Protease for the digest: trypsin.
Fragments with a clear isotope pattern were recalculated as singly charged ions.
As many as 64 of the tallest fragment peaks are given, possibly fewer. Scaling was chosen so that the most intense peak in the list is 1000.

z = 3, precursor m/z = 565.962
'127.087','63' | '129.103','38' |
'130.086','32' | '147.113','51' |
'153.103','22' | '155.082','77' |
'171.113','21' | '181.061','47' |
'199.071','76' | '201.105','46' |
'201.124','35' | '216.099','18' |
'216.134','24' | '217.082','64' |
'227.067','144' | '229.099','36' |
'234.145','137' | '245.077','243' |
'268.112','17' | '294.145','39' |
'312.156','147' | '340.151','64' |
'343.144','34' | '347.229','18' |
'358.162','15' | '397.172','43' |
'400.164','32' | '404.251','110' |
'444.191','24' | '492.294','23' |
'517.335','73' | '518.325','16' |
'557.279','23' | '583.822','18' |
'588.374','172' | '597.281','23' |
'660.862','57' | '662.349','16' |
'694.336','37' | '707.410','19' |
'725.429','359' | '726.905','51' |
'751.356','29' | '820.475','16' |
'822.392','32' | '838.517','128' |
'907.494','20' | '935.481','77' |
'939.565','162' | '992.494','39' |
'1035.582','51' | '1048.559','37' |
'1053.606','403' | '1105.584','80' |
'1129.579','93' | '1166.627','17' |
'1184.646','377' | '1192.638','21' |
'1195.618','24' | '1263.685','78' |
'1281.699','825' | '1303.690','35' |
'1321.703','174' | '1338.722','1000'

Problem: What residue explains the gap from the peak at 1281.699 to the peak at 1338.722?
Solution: Measured gap 57.023 versus residue mass 57.021: a match to glycine (G).

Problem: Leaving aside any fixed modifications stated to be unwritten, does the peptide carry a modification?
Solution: The answer is no.

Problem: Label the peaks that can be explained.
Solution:
127.09 int. GP-CO
129.10 y1-H2O+
130.09 y1-NH3+
147.11 y1+
155.08 int. GP
171.11 int. IG
201.11 int. PM-CO
201.12 int. LS
216.10 int. NT
216.13 y2-H2O+
217.08 a2+
227.07 b2-H2O+
229.10 int. PM
234.15 y2+
245.08 b2+
340.15 b3-H2O+
343.14 int. PMN
347.23 y3+
358.16 b3+
397.17 b4-H2O+
400.16 int. GPMN
404.25 y4+
444.19 int. PMNT
517.34 y5+
557.28 int. PMNTL
583.82 y11-H2O++
588.37 y6+
660.86 y13-H2O++
694.34 int. PMNTLH
725.43 y7+
838.52 y8+
939.57 y9+
1053.61 y10+
1166.63 y11-H2O+
1184.65 y11+
1263.69 y12-H2O+
1281.70 y12+
1321.70 y13-NH3+
1338.72 y13+

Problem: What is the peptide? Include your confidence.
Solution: EDIGPMNTLHALGLSK
Probability: 99%
Could also be: none close

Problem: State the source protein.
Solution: UDP-glucose:glycoprotein glucosyltransferase (LOC118262403, A0A9R0CUB4, Spodoptera frugiperda), residues 421 to 436; it is shared, with other genes numbering 1.

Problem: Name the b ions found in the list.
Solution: b2 and b3.

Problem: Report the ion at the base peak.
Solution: The peak at m/z 1338.722 is assigned to y13+, which represents the last 13 residues (GPMNTLHALGLSK), charge 1+.